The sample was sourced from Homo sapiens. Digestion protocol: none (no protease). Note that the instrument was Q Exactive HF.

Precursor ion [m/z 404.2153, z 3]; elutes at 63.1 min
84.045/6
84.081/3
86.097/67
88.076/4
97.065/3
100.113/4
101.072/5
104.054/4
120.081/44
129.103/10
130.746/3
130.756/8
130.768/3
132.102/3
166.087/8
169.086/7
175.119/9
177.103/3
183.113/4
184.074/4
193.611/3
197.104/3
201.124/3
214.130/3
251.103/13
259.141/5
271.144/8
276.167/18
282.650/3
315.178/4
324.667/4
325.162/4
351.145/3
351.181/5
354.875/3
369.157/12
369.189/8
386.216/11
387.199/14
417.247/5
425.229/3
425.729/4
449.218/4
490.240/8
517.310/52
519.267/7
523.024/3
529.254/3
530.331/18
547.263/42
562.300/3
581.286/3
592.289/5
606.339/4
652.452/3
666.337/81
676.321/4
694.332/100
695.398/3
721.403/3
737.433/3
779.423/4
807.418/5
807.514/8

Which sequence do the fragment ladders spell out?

The uncharged mass of the precursor at m/z 404.2153 (3+) is 1209.624 Da.

The y series goes from the C-terminus, and its starting value is water plus a proton (19.018):
y1 175.119: +156.101 = R
y2 276.167: +101.048 = T
y4 517.310: +241.143 = a gap that could be L/I + Q
y6 721.403: +204.093 = a gap that could be F + G
Spacing between the final y ion and MH+: 489.23 = an unread stretch

b series, read from the N-terminus, starting from a proton (1.007):
b2 214.130: +213.123 = a gap that could be G + R, or N + V
b4 490.240: +276.110 = a gap that could be E + F
b5 547.263: +57.023 = G
b6 694.332: +147.069 = F
b7 807.418: +113.086 = L/I
From the last b ion up to MH+ less water: 385.20 = an unread stretch

Joining the ladders at b 807.418 and y 276.167: 128.05 = Q

Result: [213.123 Da][276.110 Da]GFLQTR, incomplete where a mass is shown. L is written for L/I.

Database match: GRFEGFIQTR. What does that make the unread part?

GR accounts for the 213.123 gap (calc. 213.123).
FE accounts for the 276.110 gap (calc. 276.111).
Calculated mass 1209.625 Da; observed 1209.624 Da.

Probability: 0.99
Peak assignments: 694.332: b6; 666.337: a6; 86.097: immonium L/I; 517.310: y4; 120.081: immonium F; 547.263: b5; 276.167: y2; 387.199: y3-NH3; 386.216: y3-H2O; 175.119: y1; 490.240: b4; 519.267: a5; 84.045: immonium E-H2O; 807.418: b7; 259.141: y2-NH3; 101.072: immonium Q; 676.321: b6-H2O; 425.729: y7^2; 779.423: a7; 197.104: b2-NH3; 529.254: b5-H2O; 214.130: b2; 721.403: y6; 193.611: y3-H2O^2